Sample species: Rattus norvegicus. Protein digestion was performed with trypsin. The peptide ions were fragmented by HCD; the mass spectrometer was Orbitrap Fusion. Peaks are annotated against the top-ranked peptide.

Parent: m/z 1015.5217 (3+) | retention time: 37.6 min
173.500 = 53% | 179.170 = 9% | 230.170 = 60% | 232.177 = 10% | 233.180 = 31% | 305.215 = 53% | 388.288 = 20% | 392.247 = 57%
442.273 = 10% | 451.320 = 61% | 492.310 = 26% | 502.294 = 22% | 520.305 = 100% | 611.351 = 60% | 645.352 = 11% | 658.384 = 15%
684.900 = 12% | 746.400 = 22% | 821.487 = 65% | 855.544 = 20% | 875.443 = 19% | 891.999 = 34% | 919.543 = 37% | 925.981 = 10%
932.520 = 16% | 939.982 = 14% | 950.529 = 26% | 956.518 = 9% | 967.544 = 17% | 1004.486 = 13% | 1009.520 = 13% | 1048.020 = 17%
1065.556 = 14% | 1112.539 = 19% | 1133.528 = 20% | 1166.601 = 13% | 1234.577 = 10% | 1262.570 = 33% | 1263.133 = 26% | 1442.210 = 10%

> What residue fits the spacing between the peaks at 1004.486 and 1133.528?
The residue matching the gap of 129.042 is glutamate (E), residue mass 129.043.

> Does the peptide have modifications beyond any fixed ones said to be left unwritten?
Yes, the peptide is modified: a TMTpro tag on the N-terminus, a TMTpro tag on K11, carbamidomethylation on C17 and a TMTpro tag on K18.

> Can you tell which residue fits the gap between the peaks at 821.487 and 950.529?
gap=129.042; residue=glutamate (E); residue mass=129.043

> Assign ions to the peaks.
451.320 (y1+) | 611.351 (y2+) | 821.487 (y4+) | 950.529 (y5+) | 1065.556 (y6+) | 1166.601 (y7+) | 891.999 (y10++) | 956.518 (y11++) | 1263.133 (y16++) | 392.247 (b1+) | 520.305 (b2+) | 746.400 (b4+) | 875.443 (b5+) | 1004.486 (b6+) | 1133.528 (b7+) | 1262.570 (b8+) | 939.982 (b11++) | 1048.020 (b13++) | 1112.539 (b14++) | 932.520 (y5-H2O+) | 502.294 (b2-H2O+) | 492.310 (a2+) | 1234.577 (a8+) | 1009.520 (precursor-H2O+++) | 305.215 (cleaved tag)

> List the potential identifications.
[TMTpro]-SQPEEEEEPSK[TMTpro]TDEPIC[Carbamidomethyl]K[TMTpro]
Confidence in the match: almost certain, 99%
Alternatives: none

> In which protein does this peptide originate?
Calcium-independent phospholipase A2-gamma (Pnpla8, D3ZRC4), residues 313 to 330 (shared; other genes: 1).